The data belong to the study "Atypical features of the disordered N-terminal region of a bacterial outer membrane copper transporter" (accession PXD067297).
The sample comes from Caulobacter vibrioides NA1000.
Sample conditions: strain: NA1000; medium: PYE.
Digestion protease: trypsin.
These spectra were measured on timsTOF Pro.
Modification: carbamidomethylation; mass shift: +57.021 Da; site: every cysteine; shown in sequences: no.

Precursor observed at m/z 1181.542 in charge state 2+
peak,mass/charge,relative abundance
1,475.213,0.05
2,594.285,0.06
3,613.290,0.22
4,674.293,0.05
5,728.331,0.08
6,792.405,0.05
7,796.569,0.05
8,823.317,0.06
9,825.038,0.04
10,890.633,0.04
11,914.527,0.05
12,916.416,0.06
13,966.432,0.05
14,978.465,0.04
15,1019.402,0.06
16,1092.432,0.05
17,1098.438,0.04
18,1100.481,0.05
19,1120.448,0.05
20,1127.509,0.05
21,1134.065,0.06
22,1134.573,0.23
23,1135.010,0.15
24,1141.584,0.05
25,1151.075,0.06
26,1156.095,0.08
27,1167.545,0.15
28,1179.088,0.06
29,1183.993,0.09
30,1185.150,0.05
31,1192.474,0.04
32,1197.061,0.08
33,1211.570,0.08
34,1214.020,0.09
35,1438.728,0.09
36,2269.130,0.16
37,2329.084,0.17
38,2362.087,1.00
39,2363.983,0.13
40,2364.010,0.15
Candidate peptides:
  ACAFCNVTTGLPTQLDPDEPR	0.90
Share of listed intensity explained: 14% | Bond coverage: 5 of 20 | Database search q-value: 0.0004 | Protein: Lipoyl synthase (lipA, B8GW82) | Position in protein: 93-113 | Organism: Caulobacter vibrioides | Order not shown by the fragments: A1-V7, T9-L11, P12-L15, P17-R21
Fragment annotation: 613.290: y5; 728.331: y6; 823.317: b7; 1167.545: y10; 1438.728: y13